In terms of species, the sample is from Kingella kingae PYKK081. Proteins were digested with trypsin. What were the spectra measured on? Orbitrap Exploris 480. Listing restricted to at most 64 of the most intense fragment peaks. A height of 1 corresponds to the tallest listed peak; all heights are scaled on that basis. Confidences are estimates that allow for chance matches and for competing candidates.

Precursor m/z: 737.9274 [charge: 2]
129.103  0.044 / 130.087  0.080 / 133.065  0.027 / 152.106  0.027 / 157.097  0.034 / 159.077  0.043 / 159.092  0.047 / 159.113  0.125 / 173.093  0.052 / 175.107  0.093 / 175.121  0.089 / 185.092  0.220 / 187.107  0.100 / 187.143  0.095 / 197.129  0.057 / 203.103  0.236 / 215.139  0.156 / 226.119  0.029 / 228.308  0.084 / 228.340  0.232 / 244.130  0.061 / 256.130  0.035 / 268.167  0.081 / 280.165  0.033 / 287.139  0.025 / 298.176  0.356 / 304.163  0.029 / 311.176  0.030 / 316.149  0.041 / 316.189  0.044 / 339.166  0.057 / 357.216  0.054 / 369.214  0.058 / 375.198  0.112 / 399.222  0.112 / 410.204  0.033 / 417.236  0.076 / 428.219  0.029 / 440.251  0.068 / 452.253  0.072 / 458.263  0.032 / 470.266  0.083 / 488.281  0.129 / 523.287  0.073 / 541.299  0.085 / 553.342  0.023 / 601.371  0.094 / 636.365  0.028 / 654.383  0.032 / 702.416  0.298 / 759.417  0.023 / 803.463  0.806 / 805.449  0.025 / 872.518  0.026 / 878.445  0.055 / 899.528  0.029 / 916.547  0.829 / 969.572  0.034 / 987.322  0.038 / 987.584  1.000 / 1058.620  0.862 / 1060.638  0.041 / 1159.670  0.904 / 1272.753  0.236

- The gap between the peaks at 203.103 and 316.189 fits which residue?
  The match is leucine or isoleucine (L/I): gap 113.086, residue mass 113.084.

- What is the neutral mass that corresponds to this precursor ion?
  Neutral mass = 2 × (m/z − 1.00728) = 1473.840 Da.

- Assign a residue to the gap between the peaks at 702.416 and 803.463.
  A gap of 101.047 fits threonine (T), residue mass 101.048.

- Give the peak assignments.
  m/z 173.093: int(TA)
m/z 175.107: a2
m/z 175.121: y1
m/z 185.092: b2-H2O
m/z 187.143: int(TL-CO)
m/z 197.129: int(TL-H2O)
m/z 203.103: b2
m/z 215.139: int(TL)
m/z 226.119: int(TAA-H2O)
m/z 244.130: int(TAA)
m/z 287.139: y2-NH3
m/z 298.176: b3-H2O
m/z 304.163: y2
m/z 316.189: b3
m/z 357.216: int(LTAA)
m/z 375.198: y3
m/z 399.222: b4-H2O
m/z 417.236: b4
m/z 470.266: b5-H2O
m/z 488.281: y4
m/z 541.299: b6-H2O
m/z 601.371: y5
m/z 654.383: b7-H2O
m/z 702.416: y6
m/z 803.463: y7
m/z 899.528: y8-NH3
m/z 916.547: y8
m/z 969.572: b10-H2O
m/z 1058.620: y10
m/z 1159.670: y11
m/z 1272.753: y12

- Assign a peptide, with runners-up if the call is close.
    TTLTAALTTILAER, firm, 99%

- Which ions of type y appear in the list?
  y1, y2, y3, y4, y5, y6, y7, y8, y10, y11 and y12.

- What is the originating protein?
  Elongation factor Tu (tufA_1, A0AAX2J199), residues 26 to 39.

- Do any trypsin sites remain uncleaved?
  None present.